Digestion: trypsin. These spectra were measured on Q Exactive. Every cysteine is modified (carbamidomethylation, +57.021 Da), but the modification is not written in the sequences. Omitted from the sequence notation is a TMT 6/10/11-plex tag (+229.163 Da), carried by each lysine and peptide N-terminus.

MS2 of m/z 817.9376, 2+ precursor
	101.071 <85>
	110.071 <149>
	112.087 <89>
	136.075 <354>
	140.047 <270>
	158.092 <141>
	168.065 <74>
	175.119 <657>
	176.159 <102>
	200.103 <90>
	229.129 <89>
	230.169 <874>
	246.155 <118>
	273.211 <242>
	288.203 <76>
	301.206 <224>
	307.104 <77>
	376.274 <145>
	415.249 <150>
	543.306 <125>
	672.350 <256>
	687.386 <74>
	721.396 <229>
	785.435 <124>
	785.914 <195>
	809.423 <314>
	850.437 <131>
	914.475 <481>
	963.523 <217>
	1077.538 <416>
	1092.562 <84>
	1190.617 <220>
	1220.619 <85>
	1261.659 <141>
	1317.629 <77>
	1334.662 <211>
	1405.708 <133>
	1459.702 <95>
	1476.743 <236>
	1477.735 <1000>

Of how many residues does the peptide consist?
A total of 12 residues.

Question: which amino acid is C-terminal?
Residue: arginine (R).

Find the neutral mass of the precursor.
1633.861 Da = 2 × (m/z − 1.00728).

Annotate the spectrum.
mz,ion
101.071,immonium Q
112.087,immonium R-17
136.075,immonium Y
158.092,y1-17
175.119,y1
200.103,internal-AQ
229.129,y2-17
230.169,tag ion
246.155,y2
273.211,a1
301.206,b1
415.249,b2
543.306,b3
672.350,b4
721.396,y6
785.435,b5
809.423,p-17^2
850.437,y7
914.475,b6
963.523,y8
1077.538,b7
1092.562,y9
1190.617,b8
1220.619,y10
1261.659,b9
1317.629,y11-17
1334.662,y11

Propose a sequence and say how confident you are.
ANQELEYIAQAR (99%)

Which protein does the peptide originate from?
Peroxisomal biogenesis factor 3 (NEMVEDRAFT_v1g98684, A7RZD3), residues 42 to 53.